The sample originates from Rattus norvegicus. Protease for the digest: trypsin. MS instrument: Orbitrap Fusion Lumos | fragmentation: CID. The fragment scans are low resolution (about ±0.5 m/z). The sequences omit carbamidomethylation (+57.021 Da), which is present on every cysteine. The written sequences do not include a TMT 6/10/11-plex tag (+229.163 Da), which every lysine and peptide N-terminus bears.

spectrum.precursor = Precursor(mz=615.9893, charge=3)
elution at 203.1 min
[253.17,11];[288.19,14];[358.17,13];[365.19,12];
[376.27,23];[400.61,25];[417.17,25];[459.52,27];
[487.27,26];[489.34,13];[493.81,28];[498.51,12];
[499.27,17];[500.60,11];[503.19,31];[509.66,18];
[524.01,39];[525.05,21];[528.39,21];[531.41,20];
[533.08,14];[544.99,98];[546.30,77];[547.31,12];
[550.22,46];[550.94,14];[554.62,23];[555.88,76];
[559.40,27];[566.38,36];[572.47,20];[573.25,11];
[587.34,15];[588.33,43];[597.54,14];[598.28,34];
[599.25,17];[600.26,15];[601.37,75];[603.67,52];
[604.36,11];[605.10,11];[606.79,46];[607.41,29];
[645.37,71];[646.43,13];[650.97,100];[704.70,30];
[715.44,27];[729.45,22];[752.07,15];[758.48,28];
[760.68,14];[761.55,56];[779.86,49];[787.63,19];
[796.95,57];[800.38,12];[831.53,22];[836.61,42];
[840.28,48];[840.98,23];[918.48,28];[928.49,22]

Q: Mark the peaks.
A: 288.19 -> y2 | 417.17 -> y3 | 524.01 -> y8(2+) | 544.99 -> b7(2+) | 546.30 -> y4 | 547.31 -> y4+i | 559.40 -> y9(2+) | 601.37 -> b8(2+) | 645.37 -> y5 | 646.43 -> y5+i | 650.97 -> b9(2+) | 715.44 -> b10(2+) | 729.45 -> b4 | 758.48 -> y6 | 779.86 -> b11(2+) | 800.38 -> b5 | 836.61 -> b12(2+) | 918.48 -> y7 | 928.49 -> b6

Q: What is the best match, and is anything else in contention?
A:
1. IQEEAQCLVEELR (almost certain, 99%)

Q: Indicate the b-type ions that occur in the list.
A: b4, b5, b6, b7, b8, b9, b10, b11 and b12.

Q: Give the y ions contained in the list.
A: y2, y3, y4, y5, y6, y7, y8 and y9.

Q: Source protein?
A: Cytochrome P450 2B1 (Cyp2b1, P00176), residues 146 to 158; number of other genes with the same peptide: 4.